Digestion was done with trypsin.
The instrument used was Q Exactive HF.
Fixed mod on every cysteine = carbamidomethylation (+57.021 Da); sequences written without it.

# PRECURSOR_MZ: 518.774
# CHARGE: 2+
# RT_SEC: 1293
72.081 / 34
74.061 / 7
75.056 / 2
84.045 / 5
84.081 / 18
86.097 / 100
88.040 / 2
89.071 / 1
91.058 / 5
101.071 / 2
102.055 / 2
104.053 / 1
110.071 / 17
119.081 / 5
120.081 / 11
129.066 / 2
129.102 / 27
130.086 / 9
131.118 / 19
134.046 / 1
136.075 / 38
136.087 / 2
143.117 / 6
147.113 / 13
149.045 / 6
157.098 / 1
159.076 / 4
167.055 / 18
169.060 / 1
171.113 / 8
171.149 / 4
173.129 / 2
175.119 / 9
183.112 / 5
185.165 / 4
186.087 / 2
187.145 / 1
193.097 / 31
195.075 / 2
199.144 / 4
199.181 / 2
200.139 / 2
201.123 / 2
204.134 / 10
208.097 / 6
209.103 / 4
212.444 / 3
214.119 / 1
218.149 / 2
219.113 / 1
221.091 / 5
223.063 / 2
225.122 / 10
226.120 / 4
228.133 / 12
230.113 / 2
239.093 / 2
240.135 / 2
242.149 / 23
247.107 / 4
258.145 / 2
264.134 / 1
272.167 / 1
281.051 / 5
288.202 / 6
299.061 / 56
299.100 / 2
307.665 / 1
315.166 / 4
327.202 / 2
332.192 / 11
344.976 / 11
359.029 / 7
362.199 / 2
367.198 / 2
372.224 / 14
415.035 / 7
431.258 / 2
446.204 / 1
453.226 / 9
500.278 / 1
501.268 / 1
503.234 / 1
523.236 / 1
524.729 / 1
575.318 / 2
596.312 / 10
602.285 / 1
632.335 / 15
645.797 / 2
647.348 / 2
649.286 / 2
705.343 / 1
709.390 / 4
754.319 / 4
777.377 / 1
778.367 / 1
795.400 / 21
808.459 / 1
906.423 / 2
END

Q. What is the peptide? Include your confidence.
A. {"IQYGGSVNAK": "very high, 99%"}

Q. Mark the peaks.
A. 72.081 immonium V | 84.045 immonium Q-NH3 | 84.081 immonium K-NH3 | 86.097 immonium L/I | 101.071 immonium Q | 129.102 y1-H2O | 130.086 y1-NH3 | 136.075 immonium Y | 147.113 y1 | 186.087 int NA | 193.097 int YG-CO | 200.139 y2-H2O | 201.123 y2-NH3 | 214.119 int VN | 218.149 y2 | 221.091 int YG | 225.122 b2-NH3 | 242.149 b2 | 307.665 y7-H2O++ | 315.166 y3-NH3 | 332.192 y3 | 431.258 y4 | 453.226 y9-H2O++ | 500.278 y5-H2O | 501.268 y5-NH3 | 575.318 y6 | 632.335 y7 | 777.377 y8-H2O | 778.367 y8-NH3 | 795.400 y8 | 906.423 y9-NH3

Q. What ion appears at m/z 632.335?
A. Ion: y7. m/z: 632.335. Corresponds to the last 7 residues (GGSVNAK), charge 1+.